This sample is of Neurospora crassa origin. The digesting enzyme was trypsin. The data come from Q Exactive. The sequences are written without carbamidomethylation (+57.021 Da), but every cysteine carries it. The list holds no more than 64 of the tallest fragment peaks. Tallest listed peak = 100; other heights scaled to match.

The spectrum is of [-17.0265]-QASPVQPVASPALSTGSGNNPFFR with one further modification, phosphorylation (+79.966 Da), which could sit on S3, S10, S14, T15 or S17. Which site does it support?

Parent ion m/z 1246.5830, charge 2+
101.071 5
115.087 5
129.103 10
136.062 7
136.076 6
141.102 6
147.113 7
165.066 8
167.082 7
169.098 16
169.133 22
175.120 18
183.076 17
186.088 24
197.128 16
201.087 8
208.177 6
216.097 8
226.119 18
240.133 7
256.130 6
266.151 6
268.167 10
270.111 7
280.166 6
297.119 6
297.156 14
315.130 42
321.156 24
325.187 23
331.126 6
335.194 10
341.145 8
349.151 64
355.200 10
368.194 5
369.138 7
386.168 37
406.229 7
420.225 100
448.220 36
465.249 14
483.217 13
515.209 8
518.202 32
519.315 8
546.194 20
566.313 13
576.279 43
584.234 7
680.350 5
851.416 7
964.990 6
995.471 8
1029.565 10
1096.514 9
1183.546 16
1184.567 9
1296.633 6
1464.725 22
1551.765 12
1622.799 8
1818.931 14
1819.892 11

For b5 at 546.194, y15 at 1551.765 and y18 at 1818.931, S3 gives a match and placement on S10 gives none. When tested against b5 at 546.194, y11 at 1183.546 and y14 at 1464.725, the placement at S3 holds and the placement at S14 does not. Ion evidence (b5 at 546.194, y11 at 1183.546 and y14 at 1464.725) fits S3, not T15. The peptide is [-17.0265]-QAS[+79.9663]PVQPVASPALSTGSGNNPFFR, with the modification on S3.

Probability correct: 99%
Interpreted peaks:
* 101.07 = imm Q
* 165.07 = b2-H2O
* 175.12 = y1
* 183.08 = b2
* 256.13 = int(ASP)
* 268.17 = int(PVA)
* 325.19 = int(PVQ)
* 349.15 = b4-H3PO4
* 355.20 = int(PVAS)
* 448.22 = b5-H3PO4
* 518.20 = a5
* 546.19 = b5
* 566.31 = y4
* 576.28 = b6-H3PO4
* 680.35 = y5
* 851.42 = y7
* 964.99 = y19-H2O++
* 995.47 = y9
* 1096.51 = y10
* 1183.55 = y11
* 1296.63 = y12
* 1464.73 = y14
* 1551.77 = y15
* 1622.80 = y16
* 1818.93 = y18